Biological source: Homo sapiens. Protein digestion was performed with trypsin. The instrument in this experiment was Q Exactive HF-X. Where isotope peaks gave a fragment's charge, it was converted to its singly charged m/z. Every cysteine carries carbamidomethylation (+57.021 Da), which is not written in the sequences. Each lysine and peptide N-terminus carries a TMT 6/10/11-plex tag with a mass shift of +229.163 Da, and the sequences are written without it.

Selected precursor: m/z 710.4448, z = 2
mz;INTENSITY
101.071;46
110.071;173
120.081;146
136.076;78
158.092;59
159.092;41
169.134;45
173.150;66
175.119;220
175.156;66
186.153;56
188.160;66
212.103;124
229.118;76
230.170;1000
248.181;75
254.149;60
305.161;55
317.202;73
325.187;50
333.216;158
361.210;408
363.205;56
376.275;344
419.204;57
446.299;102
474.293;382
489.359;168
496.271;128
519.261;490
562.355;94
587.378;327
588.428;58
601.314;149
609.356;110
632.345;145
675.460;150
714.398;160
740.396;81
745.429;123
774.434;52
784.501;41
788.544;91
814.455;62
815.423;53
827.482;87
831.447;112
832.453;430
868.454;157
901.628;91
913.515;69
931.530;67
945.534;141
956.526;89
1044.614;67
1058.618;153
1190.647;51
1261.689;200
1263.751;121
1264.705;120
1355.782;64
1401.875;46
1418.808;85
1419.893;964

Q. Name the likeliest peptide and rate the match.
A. {"SSDILSVLK": "99%"}

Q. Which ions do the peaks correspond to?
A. 230.170: tag ion, 317.202: b1, 376.275: y1, 489.359: y2, 519.261: b3, 588.428: y3, 632.345: b4, 675.460: y4, 745.429: b5, 788.544: y5, 814.455: b6-H2O, 901.628: y6, 913.515: b7-H2O, 931.530: b7, 1044.614: b8